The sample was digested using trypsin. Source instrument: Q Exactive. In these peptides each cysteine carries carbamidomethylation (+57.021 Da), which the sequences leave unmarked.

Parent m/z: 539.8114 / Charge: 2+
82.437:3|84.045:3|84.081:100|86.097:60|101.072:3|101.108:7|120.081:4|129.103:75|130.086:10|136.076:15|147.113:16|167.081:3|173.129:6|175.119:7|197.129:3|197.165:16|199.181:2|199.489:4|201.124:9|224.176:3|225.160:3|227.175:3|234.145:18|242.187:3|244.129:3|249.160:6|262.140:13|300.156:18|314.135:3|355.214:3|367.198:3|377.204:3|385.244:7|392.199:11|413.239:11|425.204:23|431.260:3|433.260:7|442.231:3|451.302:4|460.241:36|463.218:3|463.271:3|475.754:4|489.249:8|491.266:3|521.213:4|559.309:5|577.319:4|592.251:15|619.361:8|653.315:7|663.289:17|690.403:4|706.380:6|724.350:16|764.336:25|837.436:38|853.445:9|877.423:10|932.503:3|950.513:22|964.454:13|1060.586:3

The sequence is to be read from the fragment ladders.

The precursor appears at m/z 539.8114 with charge 2+; its neutral mass is 1077.608 Da.

y series, C-terminal residue first, counted from water plus a proton (19.018):
y1 147.113: +128.095 = K
y2 262.140: +115.027 = D
y3 425.204: +163.064 = Y
y5 653.315: +228.111 = a gap that may be D + L/I, or E + V, or M + P (this step gives no order)
y6 724.350: +71.035 = A
y7 837.436: +113.086 = L/I
y8 950.513: +113.077 = L/I
Between the last y ion and the whole peptide (MH+): 128.10 = K

b series, read from the N-terminus, beginning at a proton (1.007):
b2 242.187: +241.180 = a gap that may be K + L/I (this step gives no order)
b ion 932.503: +690.316 = an open gap
MH+ minus water minus the last b ion: 128.10 = K

Together the steps give KLLA[228.111]YDK, with each open stretch written as its mass. Any L could be I.

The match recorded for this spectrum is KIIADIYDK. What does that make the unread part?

228.111: DI, 228.111 by calculation
Whole peptide: calculated 1077.607 Da, measured 1077.608.

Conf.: 99%
Assigned peaks: 147.113 y1 | 262.140 y2 | 425.204 y3 | 653.315 y5 | 724.350 y6 | 837.436 y7 | 950.513 y8 | 242.187 b2 | 932.503 b8 | 129.103 y1-H2O | 130.086 y1-NH3 | 244.129 y2-H2O | 224.176 b2-H2O | 225.160 b2-NH3 | 101.108 a1 | 300.156 internal IAD | 413.239 internal IIAD | 463.218 internal ADIY | 84.081 Imm-K-NH3 | 86.097 Imm-L/I | 136.076 Imm-Y
Looks chimeric with: ISLTAACADR [z=2] - 175.119 y1 | 201.124 b2 | 521.213 y4 | 592.251 y5 | 663.289 y6 | 764.336 y7 | 877.423 y8 | 964.454 y9